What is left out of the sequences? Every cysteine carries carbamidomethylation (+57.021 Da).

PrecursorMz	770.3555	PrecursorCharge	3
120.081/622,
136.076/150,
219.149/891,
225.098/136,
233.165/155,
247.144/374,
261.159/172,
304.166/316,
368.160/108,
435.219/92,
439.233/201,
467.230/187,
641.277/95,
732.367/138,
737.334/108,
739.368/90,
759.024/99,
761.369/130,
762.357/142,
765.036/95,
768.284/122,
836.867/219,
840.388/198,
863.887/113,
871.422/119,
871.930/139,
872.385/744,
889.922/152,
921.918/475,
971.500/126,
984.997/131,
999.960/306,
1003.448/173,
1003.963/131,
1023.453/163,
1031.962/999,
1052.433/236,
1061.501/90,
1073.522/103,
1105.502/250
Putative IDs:
- VFGYVAEESEHHTLQM[Oxidation]SSNK	90%
Molecular formula: C99H149N27O35S | Monoisotopic mass: 2308.0430 Da | Precursor mass error: +0.7 ppm | Intensity explained: 75% | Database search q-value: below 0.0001 | Order taken from the database: E7-H11, H12-M16, N19-K20
Ion assignments:
120.081/622 "F immonium",
136.076/150 "Y immonium",
219.149/891 "a(2)",
225.098/136 "n/a",
233.165/155 "n/a",
247.144/374 "b(2)",
261.159/172 "y(2)",
304.166/316 "b(3)",
368.160/108 "internal FGY",
435.219/92 "y(4)",
439.233/201 "a(4)",
467.230/187 "b(4)",
641.277/95 "n/a",
732.367/138 "n/a",
737.334/108 "y(19)+++",
739.368/90 "n/a",
759.024/99 "n/a",
761.369/130 "n/a",
762.357/142 "n/a",
765.036/95 "n/a",
768.284/122 "n/a",
836.867/219 "y(14)++",
840.388/198 "y(15)-CH4SO++",
863.887/113 "n/a",
871.422/119 "n/a",
871.930/139 "n/a",
872.385/744 "y(15)++",
889.922/152 "y(16)-CH4SO++",
921.918/475 "y(16)++",
971.500/126 "n/a",
984.997/131 "n/a",
999.960/306 "y(18)-CH4SO++",
1003.448/173 "y(17)++",
1003.963/131 "n/a",
1023.453/163 "y(18)-NH3++",
1031.962/999 "y(18)++",
1052.433/236 "n/a",
1061.501/90 "y(9)",
1073.522/103 "n/a",
1105.502/250 "y(19)++"

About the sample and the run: Sample: Scophthalmus maximus. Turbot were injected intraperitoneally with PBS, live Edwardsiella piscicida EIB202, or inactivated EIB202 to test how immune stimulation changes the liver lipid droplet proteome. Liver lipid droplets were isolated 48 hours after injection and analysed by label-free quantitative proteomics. Conditions of this sample: material: liver lipid droplets; time: 48 hours post-injection; treatment: PBS injection (control). The digestion used trypsin. Recorded with HCD fragmentation (instrument: Q Exactive HF).